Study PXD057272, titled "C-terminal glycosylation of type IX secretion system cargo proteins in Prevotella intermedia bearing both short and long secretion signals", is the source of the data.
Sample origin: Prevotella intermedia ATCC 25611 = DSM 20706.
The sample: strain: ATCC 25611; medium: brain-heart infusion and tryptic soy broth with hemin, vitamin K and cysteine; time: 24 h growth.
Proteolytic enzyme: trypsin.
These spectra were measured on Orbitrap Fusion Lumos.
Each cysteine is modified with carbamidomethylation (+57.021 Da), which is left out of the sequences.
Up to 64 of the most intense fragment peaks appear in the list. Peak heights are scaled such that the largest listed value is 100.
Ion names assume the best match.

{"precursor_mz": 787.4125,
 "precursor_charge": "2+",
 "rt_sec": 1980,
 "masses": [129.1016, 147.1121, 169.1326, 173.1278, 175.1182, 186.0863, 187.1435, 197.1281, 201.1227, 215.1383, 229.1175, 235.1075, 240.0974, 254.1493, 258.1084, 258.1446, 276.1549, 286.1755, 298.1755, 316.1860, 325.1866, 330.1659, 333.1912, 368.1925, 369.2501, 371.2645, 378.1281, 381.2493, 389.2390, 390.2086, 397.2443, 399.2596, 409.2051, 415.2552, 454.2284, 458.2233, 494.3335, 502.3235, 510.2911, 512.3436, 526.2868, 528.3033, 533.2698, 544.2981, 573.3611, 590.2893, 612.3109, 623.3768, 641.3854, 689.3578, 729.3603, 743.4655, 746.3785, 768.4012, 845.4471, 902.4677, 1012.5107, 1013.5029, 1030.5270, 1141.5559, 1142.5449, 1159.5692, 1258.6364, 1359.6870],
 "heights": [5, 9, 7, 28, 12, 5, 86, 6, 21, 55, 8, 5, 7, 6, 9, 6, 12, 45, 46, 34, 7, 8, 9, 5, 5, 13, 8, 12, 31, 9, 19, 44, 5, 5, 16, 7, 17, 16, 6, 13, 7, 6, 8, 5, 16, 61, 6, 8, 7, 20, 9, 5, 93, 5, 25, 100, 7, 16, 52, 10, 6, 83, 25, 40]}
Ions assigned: y1 = 175.1182, y3 = 390.2086, y4 = 533.2698, y5 = 590.2893, y6 = 689.3578, y7 = 746.3785, y8 = 845.4471, y9 = 902.4677, y10 = 1030.5270, y11 = 1159.5692, y12 = 1258.6364, y13 = 1359.6870, b2 = 215.1383, b3 = 316.1860, b4 = 415.2552, b5 = 544.2981, y10-H2O = 1012.5107, y10-NH3 = 1013.5029, y11-H2O = 1141.5559, y11-NH3 = 1142.5449, b2-H2O = 197.1281, b3-H2O = 298.1755, b4-H2O = 397.2443, b5-H2O = 526.2868, a2 = 187.1435, internal TV-CO = 173.1278, internal QG = 186.0863, internal TV = 201.1227, internal VE = 229.1175, internal EQ-H2O = 240.0974, internal EQ = 258.1084, internal TVE = 330.1659, internal TVEQ = 458.2233
Proposed sequence: TITVEQGVGVGE[Methyl]TNR (very likely)
Elemental formula: C65H112N20O25; Calculated mass: 1572.8107 Da; Error: -0.2 ppm; Bonds covered: 12 of 14; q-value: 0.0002; Precursor neutral mass: 1572.810 Da; Stretches of unproven order: T1-I2, T13-N14